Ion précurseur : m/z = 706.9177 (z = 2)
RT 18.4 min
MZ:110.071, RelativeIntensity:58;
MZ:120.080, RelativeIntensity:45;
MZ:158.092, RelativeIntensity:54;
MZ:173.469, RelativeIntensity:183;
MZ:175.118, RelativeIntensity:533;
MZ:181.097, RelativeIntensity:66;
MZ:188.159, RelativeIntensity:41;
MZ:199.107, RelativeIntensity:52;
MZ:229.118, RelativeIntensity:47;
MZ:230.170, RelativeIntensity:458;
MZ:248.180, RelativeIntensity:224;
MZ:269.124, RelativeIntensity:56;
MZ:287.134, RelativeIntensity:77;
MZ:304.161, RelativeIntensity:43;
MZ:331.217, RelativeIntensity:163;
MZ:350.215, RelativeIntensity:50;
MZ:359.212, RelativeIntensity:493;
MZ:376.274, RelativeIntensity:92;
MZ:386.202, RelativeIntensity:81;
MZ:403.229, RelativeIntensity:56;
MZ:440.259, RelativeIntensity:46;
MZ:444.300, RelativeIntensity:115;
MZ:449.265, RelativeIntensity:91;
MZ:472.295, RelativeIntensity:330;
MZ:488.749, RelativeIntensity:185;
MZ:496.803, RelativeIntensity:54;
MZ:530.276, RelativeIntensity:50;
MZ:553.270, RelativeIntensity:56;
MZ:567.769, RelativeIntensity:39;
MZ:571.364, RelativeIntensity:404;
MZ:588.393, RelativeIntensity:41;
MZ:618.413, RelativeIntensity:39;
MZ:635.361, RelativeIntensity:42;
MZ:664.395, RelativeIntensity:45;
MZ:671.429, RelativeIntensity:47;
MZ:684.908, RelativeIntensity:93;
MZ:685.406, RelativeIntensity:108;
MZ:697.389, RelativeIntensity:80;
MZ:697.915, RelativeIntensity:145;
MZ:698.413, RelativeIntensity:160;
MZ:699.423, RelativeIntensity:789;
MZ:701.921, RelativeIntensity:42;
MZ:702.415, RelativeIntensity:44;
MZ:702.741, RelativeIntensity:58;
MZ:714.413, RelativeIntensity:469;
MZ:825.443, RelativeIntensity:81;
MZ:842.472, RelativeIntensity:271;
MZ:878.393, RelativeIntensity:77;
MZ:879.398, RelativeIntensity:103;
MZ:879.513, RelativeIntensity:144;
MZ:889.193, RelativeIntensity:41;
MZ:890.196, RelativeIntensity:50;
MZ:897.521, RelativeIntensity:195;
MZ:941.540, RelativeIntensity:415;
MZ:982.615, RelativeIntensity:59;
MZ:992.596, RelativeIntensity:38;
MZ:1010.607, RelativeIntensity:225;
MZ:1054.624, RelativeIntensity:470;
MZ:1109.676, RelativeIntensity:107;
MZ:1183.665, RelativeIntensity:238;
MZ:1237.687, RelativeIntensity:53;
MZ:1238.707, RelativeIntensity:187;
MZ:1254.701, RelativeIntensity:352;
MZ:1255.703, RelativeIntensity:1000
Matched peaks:
mz,ion
175.118,y1 +R
304.161,y2 +E
403.229,y3 +V
714.413,y6 +PTI
842.472,y7 +Q
941.540,y8 +V
1054.624,y9 +I
359.212,b1 +(tmt)-E
472.295,b2 +I
571.364,b3 +V
699.423,b4 +Q
897.521,b6 +PT
1010.607,b7 +I
1109.676,b8 +V
1238.707,b9 +E
158.092,y1-NH3
287.134,y2-NH3
386.202,y3-NH3
697.389,y6-NH3
825.443,y7-NH3
879.513,b6-H2O
992.596,b7-H2O
331.217,a1
444.300,a2
671.429,a4
982.615,a7
697.915,precursor-H2O^2+
181.097,int. PT-H2O
199.107,int. PT
229.118,int. VE
230.170,cleaved tag
698.413,precursor-H2O^2+ iso1
Best candidate: (tmt)-EIVQPTIVER
Conf.: confident, 99%
Mods: a TMT 6/10/11-plex tag on the N-terminus; Formula: C60[13C]4H110N15[15N]O19; Error: -2.1 ppm; Matched intensity: 65%; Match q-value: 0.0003; Neutral mass: 1411.821 Da

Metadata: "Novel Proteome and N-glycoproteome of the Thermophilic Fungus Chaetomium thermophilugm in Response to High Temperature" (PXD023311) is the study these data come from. This one is from Thermochaetoides thermophila. Sample conditions: strain: CGMCC 3.17990; material: mycelium; medium: CCM medium; time: 3 days growth; temperature: 30, 50 and 55 °C mixed in one TMT set; fraction: 13. Proteolytic enzyme: trypsin. Peptides were fragmented with HCD and the spectra were recorded on Q Exactive Plus.